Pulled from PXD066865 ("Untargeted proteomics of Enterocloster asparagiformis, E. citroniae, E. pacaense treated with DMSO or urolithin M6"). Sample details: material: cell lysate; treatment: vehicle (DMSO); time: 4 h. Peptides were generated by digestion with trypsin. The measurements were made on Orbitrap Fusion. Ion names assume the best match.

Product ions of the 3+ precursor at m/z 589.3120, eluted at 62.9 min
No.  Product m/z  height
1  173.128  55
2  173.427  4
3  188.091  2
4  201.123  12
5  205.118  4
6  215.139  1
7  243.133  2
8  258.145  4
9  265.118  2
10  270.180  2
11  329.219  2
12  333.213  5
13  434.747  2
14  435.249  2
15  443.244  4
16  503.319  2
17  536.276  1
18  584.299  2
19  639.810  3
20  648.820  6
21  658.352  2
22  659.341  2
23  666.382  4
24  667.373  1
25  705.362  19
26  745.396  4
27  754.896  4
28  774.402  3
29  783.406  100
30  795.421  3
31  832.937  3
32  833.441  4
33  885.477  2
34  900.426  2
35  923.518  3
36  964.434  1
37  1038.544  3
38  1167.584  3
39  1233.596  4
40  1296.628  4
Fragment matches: a2 at 173.128 | y1-NH3 at 188.091 | b2 at 201.123 | y1 at 205.118 | y3-NH3++ at 215.139 | int. IE at 243.133 | b3 at 258.145 | int. GVI at 270.180 | y2 at 333.213 | y4 at 503.319 | y9++ at 584.299 | y10-H2O++ at 639.810 | y10++ at 648.820 | y5 at 666.382 | y11++ at 705.362 | y12++ at 754.896 | y13-H2O++ at 774.402 | y13++ at 783.406 | y6 at 795.421 | y14++ at 832.937 | y14++ iso1 at 833.441 | y7 at 923.518 | y8 at 1038.544 | y9 at 1167.584 | y10 at 1296.628
Best match: TVGVIEEDKEYGIKK(+58.01)
Posterior probability: 55%
Close rivals: TVGVIEEDKEYGIK(+58.01)K (15%)
Positional isomers that this scan does not fully resolve.